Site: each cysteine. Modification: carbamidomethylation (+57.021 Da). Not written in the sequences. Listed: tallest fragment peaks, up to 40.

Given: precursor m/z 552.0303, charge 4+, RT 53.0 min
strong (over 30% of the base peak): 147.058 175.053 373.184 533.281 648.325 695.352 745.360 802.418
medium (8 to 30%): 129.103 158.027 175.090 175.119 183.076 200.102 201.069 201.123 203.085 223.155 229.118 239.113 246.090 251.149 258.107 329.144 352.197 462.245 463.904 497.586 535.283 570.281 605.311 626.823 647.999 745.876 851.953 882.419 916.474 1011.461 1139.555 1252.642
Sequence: [Carbamyl]-MAQEVLTHLKEHPDAWTR
Posterior probability: 99%
Formula: C96H149N29O29S; Theoretical neutral mass: 2204.0797 Da
Peaks accounted for:
147.06  a(1)
175.05  b(1)
175.12  y(1)
200.10  AQ internal
201.12  EV-CO internal
223.16  HL-CO internal
229.12  EV internal
239.11  TH internal
246.09  b(2)
251.15  HL internal
258.11  QE internal
329.14  AQE internal
352.20  LTH internal
373.18  y(6) 2+
462.25  y(3)
463.90  y(11) 3+
497.59  y(12) 3+
533.28  y(4)
535.28  y(13) 3+
570.28  y(9) 2+
626.82  y(10) 2+
695.35  y(11) 2+
745.36  y(6)
745.88  y(12) 2+
802.42  y(13) 2+
851.95  y(14) 2+
882.42  y(7)
916.47  y(15) 2+
1011.46  y(8)
1139.56  y(9)
1252.64  y(10)

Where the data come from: Sample origin: Homo sapiens. The sample: clinical group: histologically normal; time: fetal; material: testis; extract: basic reversed-phase peptide fractionation; method: basic reversed-phase fractionation, LTQ Orbitrap Elite; fraction: 28. Protease: trypsin. The method of fragmentation was HCD.